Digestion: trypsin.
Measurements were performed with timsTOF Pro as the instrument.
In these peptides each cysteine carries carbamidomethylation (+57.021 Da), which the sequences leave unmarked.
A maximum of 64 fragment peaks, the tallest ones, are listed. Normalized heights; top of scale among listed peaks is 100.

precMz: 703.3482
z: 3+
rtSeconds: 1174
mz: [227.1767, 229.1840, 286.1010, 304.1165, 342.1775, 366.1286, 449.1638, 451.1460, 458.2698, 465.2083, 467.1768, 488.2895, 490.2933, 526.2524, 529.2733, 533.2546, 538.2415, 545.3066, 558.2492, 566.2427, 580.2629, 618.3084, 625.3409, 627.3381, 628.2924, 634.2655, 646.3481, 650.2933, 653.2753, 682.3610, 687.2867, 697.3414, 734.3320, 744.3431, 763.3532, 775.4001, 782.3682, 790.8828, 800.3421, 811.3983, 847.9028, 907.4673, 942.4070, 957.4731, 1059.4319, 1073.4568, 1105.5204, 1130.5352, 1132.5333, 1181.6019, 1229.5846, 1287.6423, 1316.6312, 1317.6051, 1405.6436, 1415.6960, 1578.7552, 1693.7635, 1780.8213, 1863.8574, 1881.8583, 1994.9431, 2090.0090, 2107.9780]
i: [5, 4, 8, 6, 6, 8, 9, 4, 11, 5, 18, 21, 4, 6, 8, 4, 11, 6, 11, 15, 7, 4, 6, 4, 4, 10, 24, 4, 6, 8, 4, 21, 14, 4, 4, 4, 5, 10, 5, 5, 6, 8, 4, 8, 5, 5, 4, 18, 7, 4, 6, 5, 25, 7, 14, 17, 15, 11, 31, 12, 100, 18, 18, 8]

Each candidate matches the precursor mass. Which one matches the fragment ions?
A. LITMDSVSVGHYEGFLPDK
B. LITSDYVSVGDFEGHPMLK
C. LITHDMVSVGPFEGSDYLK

Choose B, LITSDYVSVGDFEGHPMLK. The counts of b and y ions that match are 5 for A, 14 for B and 5 for C.

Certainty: 99%
Annotation:
227.1767 b2
366.1286 internal-SDY
449.1638 internal-GDFE
467.1768 internal-TSDY
488.2895 y4
625.3409 y5
650.2933 y12-NH3++
682.3610 y6
697.3414 precursor-H2O+++
811.3983 y7
1130.5352 y10
1132.5333 b11-H2O
1229.5846 y11
1316.6312 y12
1415.6960 y13
1578.7552 y14
1693.7635 y15
1780.8213 y16
1863.8574 y17-H2O
1881.8583 y17
1994.9431 y18
Likely co-fragmented peptide: ESNNIELIASENFTSPSVR, charge 3, m/z 703.01; its peaks: y4 458.2698, b5 558.2492, y6 646.3481, b6 687.2867